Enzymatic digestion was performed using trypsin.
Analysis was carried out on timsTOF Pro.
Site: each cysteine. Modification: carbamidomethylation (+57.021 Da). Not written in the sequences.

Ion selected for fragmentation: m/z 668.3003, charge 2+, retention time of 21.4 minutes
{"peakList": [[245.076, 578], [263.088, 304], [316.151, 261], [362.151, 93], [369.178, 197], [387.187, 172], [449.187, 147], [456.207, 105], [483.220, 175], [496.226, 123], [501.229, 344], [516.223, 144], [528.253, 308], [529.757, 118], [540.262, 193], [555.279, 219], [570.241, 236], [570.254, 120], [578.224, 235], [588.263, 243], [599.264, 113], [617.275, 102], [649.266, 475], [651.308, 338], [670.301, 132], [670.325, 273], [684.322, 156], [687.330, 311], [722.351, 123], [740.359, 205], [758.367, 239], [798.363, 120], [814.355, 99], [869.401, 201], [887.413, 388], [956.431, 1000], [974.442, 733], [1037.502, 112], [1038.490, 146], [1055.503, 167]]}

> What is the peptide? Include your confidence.
AAQTESVAESVED (confident, 99%)

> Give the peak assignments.
* 245.076 = y2-H2O
* 263.088 = y2
* 316.151 = internal ESV
* 362.151 = y3
* 387.187 = internal ESVA
* 449.187 = y4
* 483.220 = b5-H2O
* 501.229 = b5
* 570.254 = b6-H2O
* 578.224 = y5
* 588.263 = b6
* 649.266 = y6
* 670.301 = b7-NH3
* 687.330 = b7
* 740.359 = b8-H2O
* 758.367 = b8
* 869.401 = b9-H2O
* 887.413 = b9
* 956.431 = b10-H2O
* 974.442 = b10
* 1055.503 = b11-H2O

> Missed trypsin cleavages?
None were missed.

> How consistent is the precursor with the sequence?
Since the calculated m/z is 668.2992, the error works out to +1.7 ppm.